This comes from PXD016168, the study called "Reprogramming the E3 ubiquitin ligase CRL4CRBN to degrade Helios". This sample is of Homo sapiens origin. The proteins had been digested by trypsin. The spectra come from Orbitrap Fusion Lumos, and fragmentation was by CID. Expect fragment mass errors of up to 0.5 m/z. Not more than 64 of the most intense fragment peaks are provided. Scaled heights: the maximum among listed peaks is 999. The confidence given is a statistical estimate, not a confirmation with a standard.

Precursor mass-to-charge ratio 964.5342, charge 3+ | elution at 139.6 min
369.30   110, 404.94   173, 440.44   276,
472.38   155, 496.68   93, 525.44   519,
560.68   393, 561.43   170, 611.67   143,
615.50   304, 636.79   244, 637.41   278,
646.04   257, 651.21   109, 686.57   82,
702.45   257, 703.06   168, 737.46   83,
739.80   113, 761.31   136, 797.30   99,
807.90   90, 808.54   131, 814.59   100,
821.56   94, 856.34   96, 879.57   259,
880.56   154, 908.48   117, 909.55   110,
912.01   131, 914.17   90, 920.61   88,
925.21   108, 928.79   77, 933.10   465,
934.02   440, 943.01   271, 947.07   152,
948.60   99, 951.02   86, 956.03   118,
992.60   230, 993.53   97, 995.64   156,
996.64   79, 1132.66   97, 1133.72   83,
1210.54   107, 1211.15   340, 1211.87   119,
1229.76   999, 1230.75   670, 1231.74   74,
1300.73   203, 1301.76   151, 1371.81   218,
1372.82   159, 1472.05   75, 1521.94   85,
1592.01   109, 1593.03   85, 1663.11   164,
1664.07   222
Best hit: (+229.16)-ELPPAAAIGATSLVAAPHSSSSSPSK(+229.16), 99%
Modified residues: a TMT 6/10/11-plex tag on the N-terminus and a TMT 6/10/11-plex tag on K26
Organism: Homo sapiens
Fragment matches:
m/z 472.38: b2
m/z 525.44: b9^2
m/z 560.68: y3 or b10^2
m/z 651.21: y11^2
m/z 686.57: y12^2
m/z 737.46: b5
m/z 761.31: b14^2
m/z 808.54: b6
m/z 821.56: y6
m/z 879.57: b7
m/z 880.56: b7 M+1
m/z 908.48: y7
m/z 992.60: b8 or b19^2
m/z 995.64: y8
m/z 996.64: y8 M+1
m/z 1132.66: y9
m/z 1133.72: y9 M+1
m/z 1211.15: y24^2
m/z 1229.76: y10
m/z 1230.75: y10 M+1
m/z 1300.73: y11
m/z 1301.76: y11 M+1
m/z 1371.81: y12
m/z 1372.82: y12 M+1
m/z 1592.01: b15
m/z 1593.03: b15 M+1
m/z 1663.11: b16